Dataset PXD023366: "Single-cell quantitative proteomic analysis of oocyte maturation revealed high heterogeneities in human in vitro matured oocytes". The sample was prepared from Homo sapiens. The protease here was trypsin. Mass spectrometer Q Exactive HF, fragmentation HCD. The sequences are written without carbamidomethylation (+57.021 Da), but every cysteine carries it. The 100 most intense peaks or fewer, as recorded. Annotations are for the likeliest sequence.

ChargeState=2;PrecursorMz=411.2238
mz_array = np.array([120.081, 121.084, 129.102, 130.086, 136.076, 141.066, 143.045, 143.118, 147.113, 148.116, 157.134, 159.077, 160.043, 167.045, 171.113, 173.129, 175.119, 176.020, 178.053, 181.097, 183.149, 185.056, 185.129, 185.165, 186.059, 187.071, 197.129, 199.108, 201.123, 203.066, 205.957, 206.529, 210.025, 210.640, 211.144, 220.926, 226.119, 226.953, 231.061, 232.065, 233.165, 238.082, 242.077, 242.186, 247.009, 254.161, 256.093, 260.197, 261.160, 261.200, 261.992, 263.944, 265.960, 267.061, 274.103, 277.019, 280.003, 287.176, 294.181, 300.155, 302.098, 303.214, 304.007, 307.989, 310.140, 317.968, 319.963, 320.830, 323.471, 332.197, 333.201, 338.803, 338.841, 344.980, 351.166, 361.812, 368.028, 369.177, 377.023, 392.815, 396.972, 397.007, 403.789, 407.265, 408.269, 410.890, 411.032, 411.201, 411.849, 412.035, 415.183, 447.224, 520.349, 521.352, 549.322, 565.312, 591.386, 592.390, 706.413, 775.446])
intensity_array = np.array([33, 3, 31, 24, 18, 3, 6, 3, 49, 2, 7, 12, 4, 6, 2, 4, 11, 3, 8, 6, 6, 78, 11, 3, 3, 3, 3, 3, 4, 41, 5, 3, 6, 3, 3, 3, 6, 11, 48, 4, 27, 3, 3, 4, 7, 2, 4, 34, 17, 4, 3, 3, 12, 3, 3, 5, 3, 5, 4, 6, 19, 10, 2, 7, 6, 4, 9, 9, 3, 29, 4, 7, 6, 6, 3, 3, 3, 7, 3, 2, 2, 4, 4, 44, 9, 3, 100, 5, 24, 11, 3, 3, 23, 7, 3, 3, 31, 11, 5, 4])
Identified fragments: 147.113 = y1 +K, 260.197 = y2 +I, 407.265 = y3 +F, 520.349 = y4 +I, 591.386 = y5 +A, 706.413 = y6 +D, 231.061 = b2 +DD, 302.098 = b3 +A, 415.183 = b4 +I, 129.102 = y1-H2O, 130.086 = y1-NH3, 242.186 = y2-H2O, 203.066 = a2, 274.103 = a3, 300.155 = int(DAI), 332.197 = int(AIF), 447.224 = int(DAIF), 120.081 = F immonium, 121.084 = F immonium isotope, 148.116 = y1 isotope, 232.065 = b2 isotope, 261.200 = y2 isotope, 333.201 = int(AIF) isotope, 408.269 = y3 isotope, 521.352 = y4 isotope, 592.390 = y5 isotope
Putative IDs:
#1 DDAIFIK: 0.99
Modifications: none
Formula: C38H60N8O12
Monoisotopic mass: 820.4331 Da
Source protein: TNF receptor-associated factor 2 (TRAF2, Q12933)
Residues: 487-493
Species: Homo sapiens
Precursor neutral mass: 820.433 Da
Order taken from the database: none